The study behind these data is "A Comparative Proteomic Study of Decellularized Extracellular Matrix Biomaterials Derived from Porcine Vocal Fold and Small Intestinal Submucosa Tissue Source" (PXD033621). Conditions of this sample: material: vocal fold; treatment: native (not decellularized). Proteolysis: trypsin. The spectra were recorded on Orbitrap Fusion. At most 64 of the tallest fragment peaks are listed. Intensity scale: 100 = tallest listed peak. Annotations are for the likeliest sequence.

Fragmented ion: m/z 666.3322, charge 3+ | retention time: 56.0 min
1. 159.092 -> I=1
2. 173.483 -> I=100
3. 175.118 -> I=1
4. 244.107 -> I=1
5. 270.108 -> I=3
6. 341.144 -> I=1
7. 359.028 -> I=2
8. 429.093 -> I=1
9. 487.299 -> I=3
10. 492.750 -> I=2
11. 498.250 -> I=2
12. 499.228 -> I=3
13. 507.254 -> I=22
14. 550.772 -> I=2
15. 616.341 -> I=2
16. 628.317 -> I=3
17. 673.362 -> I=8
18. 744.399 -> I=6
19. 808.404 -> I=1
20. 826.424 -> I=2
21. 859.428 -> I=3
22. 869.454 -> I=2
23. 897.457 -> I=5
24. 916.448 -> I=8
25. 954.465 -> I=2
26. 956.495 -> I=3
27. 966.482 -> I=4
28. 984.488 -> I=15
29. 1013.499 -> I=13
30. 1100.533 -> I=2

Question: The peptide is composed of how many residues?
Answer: 19 amino acid residues.

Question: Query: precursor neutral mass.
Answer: 1995.975 Da, where the mass equals 3 times (m/z − 1.00728).

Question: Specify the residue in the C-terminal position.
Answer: Arginine (R)

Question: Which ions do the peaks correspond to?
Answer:
ion	m/z
y1	175.118
y4	487.299
y5	616.341
y6	673.362
y7	744.399
y8	859.428
y9	916.448
y10	1013.499
y10++	507.254
y11	1100.533
y11++	550.772
b2	244.107
b5	628.317
b7	826.424
b8	897.457
b9	984.488
b9++	492.750
y10-H2O++	498.250
b7-H2O	808.404
b9-H2O	966.482
a9	956.495
int PGD	270.108
int PGDA	341.144
immonium W	159.092

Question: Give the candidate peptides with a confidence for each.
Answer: GWLRDPTASPGDAGEQAIR
How sure: high, 99%

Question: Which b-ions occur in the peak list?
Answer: b2, b5, b7, b8 and b9.

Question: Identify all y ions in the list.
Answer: y1, y4, y5, y6, y7, y8, y9, y10 and y11.